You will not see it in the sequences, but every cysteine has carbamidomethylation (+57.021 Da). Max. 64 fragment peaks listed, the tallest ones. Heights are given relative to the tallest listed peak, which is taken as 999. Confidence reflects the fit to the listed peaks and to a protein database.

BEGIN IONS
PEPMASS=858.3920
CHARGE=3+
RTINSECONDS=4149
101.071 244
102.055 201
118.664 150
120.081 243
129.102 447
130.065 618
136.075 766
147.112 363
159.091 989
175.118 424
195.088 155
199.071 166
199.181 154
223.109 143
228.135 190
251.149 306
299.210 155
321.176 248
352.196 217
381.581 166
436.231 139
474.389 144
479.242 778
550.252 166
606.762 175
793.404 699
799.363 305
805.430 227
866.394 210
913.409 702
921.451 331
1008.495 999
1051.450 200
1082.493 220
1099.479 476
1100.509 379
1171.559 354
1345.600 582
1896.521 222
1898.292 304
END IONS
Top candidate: IHTFDGQNWESSYSQSNISASSK - 99%
PTMs: none | Calculated mass: 2572.1466 Da | Intensity explained: 70% | Backbone bonds with an ion: 13 of 22 | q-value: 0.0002 | Protein: CENP-V/GFA domain-containing protein (Mp_5g01420, A0AAF6BDS9) | Protein positions: 114-136 | Order taken from the database: I1-H2, F4-Q7, S16-I18, S19-A20
Interpreted peaks: y10 at 1008.495 | immonium W at 159.091 | y5 at 479.242 | immonium Y at 136.075 | b8 at 913.409 | y8 at 793.404 | y13 at 1345.600 | b9 at 1099.479 | y1-H2O at 129.102 | y1 at 147.112 | y11 at 1171.559 | y9 at 921.451 | b2 at 251.149 | b7 at 799.363 | y3 at 321.176 | immonium Q at 101.071 | immonium F at 120.081 | b19-H2O^2 at 1082.493 | b3 at 352.196 | immonium E at 102.055 | internal NI at 228.135 | b9^2 at 550.252

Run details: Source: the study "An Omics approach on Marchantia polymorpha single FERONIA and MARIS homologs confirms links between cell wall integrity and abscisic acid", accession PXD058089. This sample is of Marchantia polymorpha origin. Sample conditions: run type: fraction series; material: thallus with rhizoids; pooled conditions: Tak-1, Tak-2, Mpfer-1, Mpmri-1; extract: strong cation exchange fractionation; fraction: SCX fraction 8. Protease: trypsin. Instrument: Q Exactive Plus, HCD.